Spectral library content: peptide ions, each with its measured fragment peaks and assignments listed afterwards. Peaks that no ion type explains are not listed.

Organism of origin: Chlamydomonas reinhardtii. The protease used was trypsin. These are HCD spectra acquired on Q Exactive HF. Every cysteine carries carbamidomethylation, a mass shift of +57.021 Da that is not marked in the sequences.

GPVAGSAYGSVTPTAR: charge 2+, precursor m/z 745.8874
[127.087, 31] a2, [136.076, 25] imm. Y,
[155.081, 100] b2, [175.119, 60] y1,
[216.098, 17] int(AGS), [226.155, 42] a3,
[254.150, 35] b3, [444.258, 15] y4,
[788.423, 61] y8, [951.488, 43] y9,
[1022.524, 31] y10, [1109.564, 31] y11,
[1166.583, 63] y12, [1237.621, 33] y13,
[1238.616, 36] y13 M+1
How sure: 0.99

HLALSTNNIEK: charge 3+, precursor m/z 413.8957
[102.056, 17] imm. E, [110.072, 90] imm. H,
[129.102, 55] y1-H2O, [130.087, 37] y1-NH3,
[147.113, 35] y1, [223.156, 32] a2,
[251.150, 100] b2, [258.145, 36] y2-H2O,
[276.155, 33] y2, [304.177, 84] b3-H2O,
[322.187, 79] b3, [389.240, 13] y3,
[435.271, 56] b4, [503.280, 16] y4,
[504.292, 23] b5-H2O, [617.325, 15] y5
How sure: 0.99

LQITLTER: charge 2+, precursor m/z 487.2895
[101.071, 13] imm. Q, [158.093, 4] y1-NH3,
[175.119, 40] y1, [187.144, 5] int(IT-CO),
[197.129, 9] int(IT-H2O), [214.155, 10] a2,
[215.139, 7] int(IT), [225.123, 28] b2-NH3,
[242.150, 69] b2, [304.162, 5] y2,
[388.182, 6] y3-NH3, [405.209, 14] y3,
[421.740, 14] y7-H2O++, [518.295, 13] y4,
[619.341, 51] y5, [715.402, 4] y6-NH3,
[732.424, 100] y6, [843.458, 17] y7-NH3,
[860.476, 8] y7
How sure: 0.99

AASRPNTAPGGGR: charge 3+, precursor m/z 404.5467
[112.087, 6] imm. R-NH3, [115.087, 33] a2,
[127.087, 4] int(PG-CO), [141.102, 7] int(AP-CO),
[143.082, 19] b2, [155.081, 5] int(PG),
[158.092, 10] y1-NH3, [169.097, 4] int(AP),
[175.119, 25] y1, [212.102, 7] b3-H2O,
[222.122, 41] y5++, [269.124, 6] int(PGGG),
[272.135, 4] y3-NH3, [289.162, 3] y3,
[313.149, 3] int(PNT), [329.155, 7] y4-NH3,
[340.677, 6] b7-H2O++, [346.184, 30] y4,
[349.683, 6] b7++, [426.210, 9] y5-NH3,
[443.236, 100] y5, [535.279, 15] y11++,
[570.795, 5] y12++, [597.313, 10] b6,
[670.364, 13] a7, [680.346, 18] b7-H2O,
[698.360, 19] b7
How sure: 0.99